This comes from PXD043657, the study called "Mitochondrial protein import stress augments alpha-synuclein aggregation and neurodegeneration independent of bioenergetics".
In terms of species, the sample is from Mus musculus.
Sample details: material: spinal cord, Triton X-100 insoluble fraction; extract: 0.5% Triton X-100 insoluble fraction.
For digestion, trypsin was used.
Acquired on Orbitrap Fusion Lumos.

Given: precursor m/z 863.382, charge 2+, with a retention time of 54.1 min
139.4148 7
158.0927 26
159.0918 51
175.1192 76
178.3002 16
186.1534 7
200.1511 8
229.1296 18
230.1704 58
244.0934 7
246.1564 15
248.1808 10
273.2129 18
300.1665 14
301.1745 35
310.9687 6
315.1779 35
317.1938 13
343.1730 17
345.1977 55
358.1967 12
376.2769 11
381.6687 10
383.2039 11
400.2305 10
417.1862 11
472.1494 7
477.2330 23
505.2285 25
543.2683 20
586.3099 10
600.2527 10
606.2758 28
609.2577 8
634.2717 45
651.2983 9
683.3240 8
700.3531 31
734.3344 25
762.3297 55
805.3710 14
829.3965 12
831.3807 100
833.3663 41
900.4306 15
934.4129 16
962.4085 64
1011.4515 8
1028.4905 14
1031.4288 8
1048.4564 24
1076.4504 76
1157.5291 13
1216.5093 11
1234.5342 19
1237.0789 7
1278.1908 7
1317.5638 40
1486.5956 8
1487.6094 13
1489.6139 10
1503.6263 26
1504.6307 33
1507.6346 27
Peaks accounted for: y1-NH3 158.0927; imm(W) 159.0918; y1 175.1192; y2-NH3 229.1296; whole tag 230.1704; int(EN) 244.0934; y2 246.1564; y3-NH3 300.1665; y3 317.1938; b1 345.1977; y4-CH4SO 400.2305; a2 477.2330; b2 505.2285; y5-CH4SO 586.3099; a3 606.2758; b3 634.2717; y6-CH4SO 700.3531; a4 734.3344; b4 762.3297; a5 805.3710; y7-CH4SO 829.3965; prec-CH4SO(2+) 831.3807; b5 833.3663; y8-CH4SO 900.4306; a6 934.4129; b6 962.4085; y9-CH4SO 1028.4905; a7 1048.4564; b7 1076.4504; y10-CH4SO 1157.5291; y11-CH4SO 1317.5638
Best match: (tmt)-DC(cam)EQAENWM(ox)AAR, 0.99
Mods: a TMT 6/10/11-plex tag on the N-terminus, carbamidomethylation on C2 and oxidation on M9
Calculated monoisotopic mass: 1724.7449 Da
Bonds covered: 10 of 11
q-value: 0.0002
Precursor neutral mass: 1724.749 Da